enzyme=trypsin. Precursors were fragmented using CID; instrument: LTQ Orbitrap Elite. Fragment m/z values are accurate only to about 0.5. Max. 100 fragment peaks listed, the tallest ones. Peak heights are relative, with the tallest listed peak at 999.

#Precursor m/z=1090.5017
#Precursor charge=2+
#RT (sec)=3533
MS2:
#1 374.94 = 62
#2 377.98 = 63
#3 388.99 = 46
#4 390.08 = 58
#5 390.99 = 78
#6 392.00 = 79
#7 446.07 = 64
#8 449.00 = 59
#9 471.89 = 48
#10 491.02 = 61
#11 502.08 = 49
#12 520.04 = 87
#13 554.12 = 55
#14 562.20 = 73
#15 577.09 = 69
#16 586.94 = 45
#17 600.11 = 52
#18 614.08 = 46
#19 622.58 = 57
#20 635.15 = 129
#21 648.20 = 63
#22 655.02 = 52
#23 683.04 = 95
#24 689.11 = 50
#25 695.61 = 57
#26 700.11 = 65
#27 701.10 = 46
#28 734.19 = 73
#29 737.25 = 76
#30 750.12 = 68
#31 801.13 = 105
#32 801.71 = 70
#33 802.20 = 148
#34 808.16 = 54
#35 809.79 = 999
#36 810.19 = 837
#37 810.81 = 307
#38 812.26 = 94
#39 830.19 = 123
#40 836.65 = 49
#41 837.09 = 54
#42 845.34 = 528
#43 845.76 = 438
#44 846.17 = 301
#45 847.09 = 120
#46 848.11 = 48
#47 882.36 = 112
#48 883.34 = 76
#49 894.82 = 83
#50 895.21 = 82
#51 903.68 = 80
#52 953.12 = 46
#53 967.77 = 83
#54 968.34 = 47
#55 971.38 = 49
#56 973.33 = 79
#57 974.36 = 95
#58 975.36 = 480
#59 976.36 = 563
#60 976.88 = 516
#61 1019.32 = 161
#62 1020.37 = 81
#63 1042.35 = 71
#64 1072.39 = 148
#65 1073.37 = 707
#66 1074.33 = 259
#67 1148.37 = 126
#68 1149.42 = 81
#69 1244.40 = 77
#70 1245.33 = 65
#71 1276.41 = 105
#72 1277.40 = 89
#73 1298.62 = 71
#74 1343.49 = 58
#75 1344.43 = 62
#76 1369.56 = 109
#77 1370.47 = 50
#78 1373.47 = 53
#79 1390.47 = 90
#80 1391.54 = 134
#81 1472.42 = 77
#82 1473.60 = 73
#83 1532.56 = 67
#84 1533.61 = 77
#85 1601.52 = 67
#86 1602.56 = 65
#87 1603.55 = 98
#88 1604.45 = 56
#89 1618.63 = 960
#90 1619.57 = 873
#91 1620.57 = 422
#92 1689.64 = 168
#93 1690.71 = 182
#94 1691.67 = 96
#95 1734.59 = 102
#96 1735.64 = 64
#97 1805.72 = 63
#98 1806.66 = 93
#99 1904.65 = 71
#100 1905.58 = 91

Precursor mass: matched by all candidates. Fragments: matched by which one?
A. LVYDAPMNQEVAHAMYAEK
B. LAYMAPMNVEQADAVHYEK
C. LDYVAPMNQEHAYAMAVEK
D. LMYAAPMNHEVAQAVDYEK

Best fit: C

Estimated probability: 85%
Peak identities: b3 at 392.00, y4 at 446.07, b4 at 491.02, b5 at 562.20, y5 at 577.09, y6 at 648.20, b14++ at 802.20, y14++ at 809.79, y15++ at 845.34, y8 at 882.36, y8 M+1 at 883.34, y16++ at 894.82, y17++ at 976.36, y9 at 1019.32, y9 M+1 at 1020.37, y10 at 1148.37, y10 M+1 at 1149.42, y11 at 1276.41, y11 M+1 at 1277.40, b11 at 1298.62, b12 at 1369.56, b12 M+1 at 1370.47, y12-NH3 at 1373.47, y12 at 1390.47, b13 at 1532.56, b13 M+1 at 1533.61, y14-NH3 at 1601.52, y14-NH3 M+1 at 1602.56, b14 at 1603.55, b14 M+1 at 1604.45, y14 at 1618.63, y14 M+1 at 1619.57, y15 at 1689.64, y15 M+1 at 1690.71, b15 at 1734.59, b15 M+1 at 1735.64, b16 at 1805.72, b17 at 1904.65, b17 M+1 at 1905.58